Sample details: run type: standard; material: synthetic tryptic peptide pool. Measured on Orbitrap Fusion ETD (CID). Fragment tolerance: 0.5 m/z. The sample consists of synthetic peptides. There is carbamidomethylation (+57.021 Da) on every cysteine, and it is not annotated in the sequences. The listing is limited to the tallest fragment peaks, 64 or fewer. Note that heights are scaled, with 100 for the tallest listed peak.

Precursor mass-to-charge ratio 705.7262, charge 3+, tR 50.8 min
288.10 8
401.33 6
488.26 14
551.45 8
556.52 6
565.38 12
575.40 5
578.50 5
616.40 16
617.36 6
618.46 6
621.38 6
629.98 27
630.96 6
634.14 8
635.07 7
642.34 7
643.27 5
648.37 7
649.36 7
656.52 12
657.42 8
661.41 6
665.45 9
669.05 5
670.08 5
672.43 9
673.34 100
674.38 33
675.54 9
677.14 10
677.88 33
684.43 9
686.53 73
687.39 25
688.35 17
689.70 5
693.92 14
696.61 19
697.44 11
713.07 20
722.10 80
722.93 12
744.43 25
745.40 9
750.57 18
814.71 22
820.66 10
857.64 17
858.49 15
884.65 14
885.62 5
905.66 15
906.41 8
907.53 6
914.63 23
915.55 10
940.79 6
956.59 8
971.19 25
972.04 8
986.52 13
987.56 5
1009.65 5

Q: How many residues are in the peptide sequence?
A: Residue count: 19.

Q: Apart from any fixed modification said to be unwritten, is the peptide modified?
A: Yep: oxidation on M1.

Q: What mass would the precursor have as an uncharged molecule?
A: 2114.157 Da = 3 × (m/z − 1.00728).

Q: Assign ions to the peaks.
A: 288.10 y2; 401.33 y3; 488.26 y4; 565.38 b10++; 616.40 y5; 617.36 y5 isotope; 629.98 b11++; 642.34 b6-H2O; 673.34 y6; 674.38 y6 isotope; 686.53 b12++; 713.07 b13-H2O++; 722.10 b13++; 744.43 y7; 745.40 y7 isotope; 750.57 b14++; 814.71 b15++; 820.66 y15++; 884.65 y16++; 905.66 b17-H2O++; 914.63 b17++; 971.19 b18++; 986.52 y9; 987.56 y9 isotope

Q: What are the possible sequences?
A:
  M[Oxidation]SLQSPSRLLELAGQSLLR [0.99]

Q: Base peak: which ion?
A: m/z 673.34 corresponds to y6, i.e. the last 6 residues (GQSLLR), charge 1+.